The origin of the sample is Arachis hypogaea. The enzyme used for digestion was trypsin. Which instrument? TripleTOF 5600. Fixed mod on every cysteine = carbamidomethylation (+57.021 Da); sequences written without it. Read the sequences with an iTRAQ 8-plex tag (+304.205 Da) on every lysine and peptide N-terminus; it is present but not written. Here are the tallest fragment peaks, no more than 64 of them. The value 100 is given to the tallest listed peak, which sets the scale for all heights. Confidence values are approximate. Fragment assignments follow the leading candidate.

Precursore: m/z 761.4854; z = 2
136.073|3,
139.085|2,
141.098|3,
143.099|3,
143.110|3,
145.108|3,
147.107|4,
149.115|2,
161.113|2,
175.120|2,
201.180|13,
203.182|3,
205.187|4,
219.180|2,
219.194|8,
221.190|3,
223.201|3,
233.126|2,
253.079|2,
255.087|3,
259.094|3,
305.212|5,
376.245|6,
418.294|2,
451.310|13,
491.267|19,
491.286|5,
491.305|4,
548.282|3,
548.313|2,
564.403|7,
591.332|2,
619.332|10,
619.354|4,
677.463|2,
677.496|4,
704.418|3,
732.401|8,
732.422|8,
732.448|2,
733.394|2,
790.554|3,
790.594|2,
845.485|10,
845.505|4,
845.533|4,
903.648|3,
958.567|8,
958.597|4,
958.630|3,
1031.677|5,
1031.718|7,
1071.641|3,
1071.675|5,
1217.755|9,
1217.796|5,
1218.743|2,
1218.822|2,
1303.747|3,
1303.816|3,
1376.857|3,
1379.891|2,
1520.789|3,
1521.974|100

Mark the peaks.
451.310 (y1 +K), 564.403 (y2 +L), 677.496 (y3 +L), 903.648 (y5 +LL), 1031.718 (y7 +GA), 376.245 (b1 +A), 491.286 (b2 +D), 619.332 (b4 +GA), 732.422 (b5 +L), 845.505 (b6 +L), 958.597 (b7 +L), 1071.675 (b8 +L), 305.212 (intact tag)

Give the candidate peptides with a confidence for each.
ADGALLLLK (prob. 99%)

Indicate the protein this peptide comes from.
Uncharacterized protein (Ahy_A05g023187, A0A445D2J9), residues 376 to 384 (shared; other genes: 1).

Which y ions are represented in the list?
y1, y2, y3, y5 and y7.